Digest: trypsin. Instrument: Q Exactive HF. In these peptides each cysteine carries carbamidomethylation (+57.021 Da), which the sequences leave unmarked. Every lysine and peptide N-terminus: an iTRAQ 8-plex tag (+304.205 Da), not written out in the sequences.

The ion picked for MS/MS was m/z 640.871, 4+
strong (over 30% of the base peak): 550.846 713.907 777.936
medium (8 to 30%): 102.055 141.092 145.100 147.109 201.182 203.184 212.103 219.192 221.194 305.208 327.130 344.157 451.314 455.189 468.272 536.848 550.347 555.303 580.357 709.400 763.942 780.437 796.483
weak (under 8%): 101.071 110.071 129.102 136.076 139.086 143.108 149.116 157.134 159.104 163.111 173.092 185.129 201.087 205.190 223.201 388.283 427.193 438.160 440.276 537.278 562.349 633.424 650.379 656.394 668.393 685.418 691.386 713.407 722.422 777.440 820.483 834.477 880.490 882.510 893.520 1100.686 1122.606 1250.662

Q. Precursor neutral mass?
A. Computed: 2559.455 Da. Method: (m/z − 1.00728) × 4.

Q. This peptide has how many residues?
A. It contains 14 residues.

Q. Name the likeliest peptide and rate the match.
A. YSLKPNDQILAEEK
Match confidence: almost certain, 99%

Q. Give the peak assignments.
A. 550.846 b4^2, 777.936 b8^2, 713.907 b7^2, 451.314 y1, 455.189 internal-PNDQ, 780.437 y4, 327.130 internal-PND, 580.357 y2, 468.272 b1, 305.208 whole tag, 709.400 y3, 212.103 internal-PN, 102.055 immonium E, 555.303 b2, 893.520 y5, 668.393 b3, 834.477 b9^2, 173.092 internal-AE-CO, 201.087 internal-AE, 562.349 y2-H2O, 882.510 b10-NH3^2, 650.379 b3-H2O, 157.134 internal-LA-CO, 101.071 immonium Q, 691.386 y3-H2O, 633.424 internal-SLK, 440.276 a1, 185.129 internal-LA, 1100.686 b4, 656.394 b6^2, 136.076 immonium Y